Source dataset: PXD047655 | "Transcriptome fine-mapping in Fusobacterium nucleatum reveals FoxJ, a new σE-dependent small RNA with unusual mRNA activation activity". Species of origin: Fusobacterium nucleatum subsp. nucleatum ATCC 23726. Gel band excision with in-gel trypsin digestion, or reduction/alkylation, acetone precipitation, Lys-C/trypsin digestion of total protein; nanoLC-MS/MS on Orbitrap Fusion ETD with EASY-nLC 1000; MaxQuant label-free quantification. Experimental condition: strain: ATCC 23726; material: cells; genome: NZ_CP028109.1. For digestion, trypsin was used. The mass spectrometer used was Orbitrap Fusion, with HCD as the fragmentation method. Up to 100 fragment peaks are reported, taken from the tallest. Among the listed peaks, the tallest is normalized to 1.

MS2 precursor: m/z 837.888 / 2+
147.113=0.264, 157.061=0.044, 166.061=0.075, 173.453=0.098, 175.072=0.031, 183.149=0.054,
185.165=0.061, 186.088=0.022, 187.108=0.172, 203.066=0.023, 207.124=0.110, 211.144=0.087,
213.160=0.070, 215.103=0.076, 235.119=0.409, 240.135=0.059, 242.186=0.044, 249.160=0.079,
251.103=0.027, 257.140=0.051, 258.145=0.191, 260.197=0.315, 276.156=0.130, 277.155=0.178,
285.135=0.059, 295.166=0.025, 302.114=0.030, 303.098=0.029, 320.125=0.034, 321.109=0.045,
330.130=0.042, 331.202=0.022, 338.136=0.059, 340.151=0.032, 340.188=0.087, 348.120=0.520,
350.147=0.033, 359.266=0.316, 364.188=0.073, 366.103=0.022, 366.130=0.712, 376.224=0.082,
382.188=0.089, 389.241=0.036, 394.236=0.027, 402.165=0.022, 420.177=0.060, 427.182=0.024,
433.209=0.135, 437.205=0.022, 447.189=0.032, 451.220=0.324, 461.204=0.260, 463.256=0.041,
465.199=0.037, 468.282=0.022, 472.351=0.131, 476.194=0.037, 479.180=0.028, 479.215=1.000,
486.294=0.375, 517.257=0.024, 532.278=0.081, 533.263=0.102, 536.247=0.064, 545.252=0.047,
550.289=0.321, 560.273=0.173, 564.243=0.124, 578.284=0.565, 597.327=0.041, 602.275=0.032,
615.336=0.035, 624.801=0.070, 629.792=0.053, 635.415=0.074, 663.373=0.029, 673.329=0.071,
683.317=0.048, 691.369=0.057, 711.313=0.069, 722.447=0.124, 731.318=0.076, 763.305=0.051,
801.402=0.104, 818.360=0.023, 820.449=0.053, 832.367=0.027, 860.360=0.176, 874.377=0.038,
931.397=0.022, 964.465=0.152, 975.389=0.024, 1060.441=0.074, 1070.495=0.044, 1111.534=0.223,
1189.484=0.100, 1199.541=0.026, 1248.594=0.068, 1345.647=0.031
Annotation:
y1 +K 147.113
y2 +E 276.156
y3 +L 389.241
y4 +P 486.294
y5 +E 615.336
y7 +GE 801.402
y8 +Y 964.465
y9 +F 1111.534
y10 +H 1248.594
y10^2+ 624.801
y11 +P 1345.647
y11^2+ 673.329
b2 +DV 215.103
b3 +D 330.130
b4 +P 427.182
b5 +H 564.243
b6 +F 711.313
b7 +Y 874.377
b8 +G 931.397
b9 +E 1060.441
b10 +E 1189.484
y2-H2O 258.145
y4-H2O 468.282
y5-H2O 597.327
a2 187.108
a5 536.247
a6 683.317
internal EPL 340.188
internal DPH 350.147
internal PHF 382.188
internal YGEE 479.180
internal PHFY 545.252
internal PHFYG 602.275
internal PHFYGE 731.318
Best candidate: DVDPHFYGEEPLEK
Confidence: 99%
Not ruled out: none in contention
Modifications: none; Explained intensity: 28%; Bond coverage: 12 of 13; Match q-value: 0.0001; Protein match: Peptidase C26 (HMPREF0397_0372, D5RAY7); Position in protein: 73-86; Taxon: Fusobacterium nucleatum; Measured neutral mass: 1673.761 Da; Order not shown by the fragments: D1-V2